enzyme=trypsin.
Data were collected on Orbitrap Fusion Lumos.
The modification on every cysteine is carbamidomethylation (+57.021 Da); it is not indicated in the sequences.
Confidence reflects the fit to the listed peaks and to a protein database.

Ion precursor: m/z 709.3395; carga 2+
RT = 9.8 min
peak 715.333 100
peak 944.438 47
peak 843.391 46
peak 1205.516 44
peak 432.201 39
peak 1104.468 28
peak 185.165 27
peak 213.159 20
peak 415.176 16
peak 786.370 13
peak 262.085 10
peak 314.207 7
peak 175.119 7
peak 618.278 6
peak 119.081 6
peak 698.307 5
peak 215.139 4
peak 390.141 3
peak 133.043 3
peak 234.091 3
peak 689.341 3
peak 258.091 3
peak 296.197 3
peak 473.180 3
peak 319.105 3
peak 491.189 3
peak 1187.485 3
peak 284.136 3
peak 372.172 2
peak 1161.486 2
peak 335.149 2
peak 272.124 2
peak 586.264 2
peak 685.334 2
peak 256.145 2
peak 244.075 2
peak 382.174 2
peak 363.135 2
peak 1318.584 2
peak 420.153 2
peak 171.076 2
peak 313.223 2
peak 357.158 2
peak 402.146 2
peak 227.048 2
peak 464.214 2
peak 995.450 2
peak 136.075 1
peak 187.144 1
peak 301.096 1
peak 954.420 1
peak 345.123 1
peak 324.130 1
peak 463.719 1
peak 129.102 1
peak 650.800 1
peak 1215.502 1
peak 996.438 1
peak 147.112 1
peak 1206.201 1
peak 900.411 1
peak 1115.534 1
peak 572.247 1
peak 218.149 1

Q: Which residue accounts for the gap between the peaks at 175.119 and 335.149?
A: The step is 160.030; cysteine (C) with carbamidomethylation has residue mass 160.031 and matches it.

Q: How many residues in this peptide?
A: The peptide is 12 residues long.

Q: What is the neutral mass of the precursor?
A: 1416.664 Da, from (m/z − 1.00728) × 2.

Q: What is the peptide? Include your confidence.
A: VLTCTGAPWPCR (0.99)

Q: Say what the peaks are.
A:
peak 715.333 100 [y5+]
peak 944.438 47 [y8+]
peak 843.391 46 [y7+]
peak 1205.516 44 [y10+]
peak 432.201 39 [y3+]
peak 1104.468 28 [y9+]
peak 185.165 27 [a2+]
peak 213.159 20 [b2+]
peak 415.176 16 [y3-NH3+]
peak 786.370 13 [y6+]
peak 262.085 10 [internal-TC]
peak 314.207 7 [b3+]
peak 175.119 7 [y1+]
peak 618.278 6 [y4+]
peak 119.081 6 [?]
peak 698.307 5 [y5-NH3+]
peak 215.139 4 [internal-LT]
peak 390.141 3 [internal-CTGA]
peak 133.043 3 [immonium C(cam)]
peak 234.091 3 [internal-TC-CO]
peak 689.341 3 [?]
peak 258.091 3 [internal-PC]
peak 296.197 3 [b3-H2O+]
peak 473.180 3 [?]
peak 319.105 3 [internal-CTG]
peak 491.189 3 [?]
peak 1187.485 3 [?]
peak 284.136 3 [internal-PW]
peak 372.172 2 [?]
peak 1161.486 2 [?]
peak 335.149 2 [y2+]
peak 272.124 2 [?]
peak 586.264 2 [?]
peak 685.334 2 [b7-H2O+]
peak 256.145 2 [internal-PW-CO]
peak 244.075 2 [internal-TC-H2O]
peak 382.174 2 [?]
peak 363.135 2 [internal-TCT]
peak 1318.584 2 [?]
peak 420.153 2 [internal-TCTG]
peak 171.076 2 [?]
peak 313.223 2 [?]
peak 357.158 2 [?]
peak 402.146 2 [?]
peak 227.048 2 [?]
peak 464.214 2 [y8-NH3++]
peak 995.450 2 [?]
peak 136.075 1 [?]
peak 187.144 1 [internal-LT-CO]
peak 301.096 1 [internal-CTG-H2O]
peak 954.420 1 [?]
peak 345.123 1 [internal-TCT-H2O]
peak 324.130 1 [?]
peak 463.719 1 [y8-H2O++]
peak 129.102 1 [?]
peak 650.800 1 [y11-H2O++]
peak 1215.502 1 [?]
peak 996.438 1 [?]
peak 147.112 1 [?]
peak 1206.201 1 [?]
peak 900.411 1 [?]
peak 1115.534 1 [?]
peak 572.247 1 [?]
peak 218.149 1 [?]

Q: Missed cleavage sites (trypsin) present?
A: No, none.